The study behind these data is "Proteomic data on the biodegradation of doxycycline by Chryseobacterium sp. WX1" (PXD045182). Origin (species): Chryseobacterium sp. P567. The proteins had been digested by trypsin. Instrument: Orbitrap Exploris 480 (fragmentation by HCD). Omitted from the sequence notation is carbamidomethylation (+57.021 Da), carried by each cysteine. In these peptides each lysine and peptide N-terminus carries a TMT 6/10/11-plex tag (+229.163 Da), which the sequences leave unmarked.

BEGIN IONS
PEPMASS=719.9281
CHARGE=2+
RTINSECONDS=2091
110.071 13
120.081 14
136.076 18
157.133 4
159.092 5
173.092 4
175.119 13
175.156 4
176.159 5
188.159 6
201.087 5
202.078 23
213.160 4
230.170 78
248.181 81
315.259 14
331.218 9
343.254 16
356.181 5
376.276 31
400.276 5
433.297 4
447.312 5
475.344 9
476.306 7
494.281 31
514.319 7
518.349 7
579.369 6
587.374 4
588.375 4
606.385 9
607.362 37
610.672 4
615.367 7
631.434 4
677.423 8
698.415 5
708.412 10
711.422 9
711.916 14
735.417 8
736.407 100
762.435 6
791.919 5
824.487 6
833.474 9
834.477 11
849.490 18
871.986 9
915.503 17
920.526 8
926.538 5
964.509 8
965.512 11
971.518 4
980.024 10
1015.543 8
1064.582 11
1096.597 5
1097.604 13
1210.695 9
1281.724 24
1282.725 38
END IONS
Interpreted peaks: 120.081 (immonium F) | 230.170 (tag ion) | 315.259 (a_1) | 343.254 (b_1) | 376.276 (y_1) | 400.276 (b_2) | 475.344 (y_2) | 514.319 (b_3) | 587.374 (a_4) | 588.375 (y_3-H2O) | 606.385 (y_3) | 615.367 (b_4) | 677.423 (y_4) | 762.435 (b_5) | 824.487 (y_5) | 833.474 (b_6) | 964.509 (b_7) | 1096.597 (y_8)
Ranked matches:
1) LGNTFAMVK (almost certain)
Modifications: only the fixed ones | Precursor mass error: -0.2 ppm | Precursor neutral mass: 1437.842 Da | Residues whose order the peaks leave open: none